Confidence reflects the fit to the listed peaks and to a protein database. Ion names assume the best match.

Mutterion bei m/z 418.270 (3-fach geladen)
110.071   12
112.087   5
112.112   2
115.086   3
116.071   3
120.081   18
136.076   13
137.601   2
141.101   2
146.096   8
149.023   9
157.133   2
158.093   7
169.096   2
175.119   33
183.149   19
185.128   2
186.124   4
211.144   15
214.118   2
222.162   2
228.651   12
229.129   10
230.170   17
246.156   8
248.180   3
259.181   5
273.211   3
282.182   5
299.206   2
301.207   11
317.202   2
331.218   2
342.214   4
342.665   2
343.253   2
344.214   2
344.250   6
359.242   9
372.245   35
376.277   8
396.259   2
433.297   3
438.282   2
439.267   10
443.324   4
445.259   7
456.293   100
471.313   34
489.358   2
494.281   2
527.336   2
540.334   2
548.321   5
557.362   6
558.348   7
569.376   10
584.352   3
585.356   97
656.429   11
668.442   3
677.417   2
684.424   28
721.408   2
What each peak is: 175.119 (y1), 246.156 (y2), 359.242 (y3), 456.293 (y4), 228.651 (y4++), 569.376 (y5), 668.442 (y6), 301.207 (b1), 372.245 (b2), 471.313 (b3), 585.356 (b4), 684.424 (b5), 158.093 (y1-NH3), 229.129 (y2-NH3), 342.214 (y3-NH3), 438.282 (y4-H2O), 439.267 (y4-NH3), 273.211 (a1), 344.250 (a2), 557.362 (a4), 656.429 (a5), 157.133 (int LA-CO), 183.149 (int LP-CO), 185.128 (int LA), 186.124 (int VN-CO), 211.144 (int LP), 214.118 (int VN), 282.182 (int PLA), 112.087 (imm. R-NH3), 230.170 (cleaved tag)
Putative peptide: (+229.16)-AAVNVLPLAR (99%)
Modified residues: a TMT 6/10/11-plex tag on the N-terminus
Calculated monoisotopic mass: 1251.7866 Da
Intensity explained: 78%
Termini: one end was not made by the enzyme
Order not shown by the fragments: none

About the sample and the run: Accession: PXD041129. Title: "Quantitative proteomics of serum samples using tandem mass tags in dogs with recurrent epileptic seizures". Sample source (organism): Canis lupus. Conditions of this sample: material: serum. Peptides were produced with trypsin as the protease. The measurements were made on Q Exactive.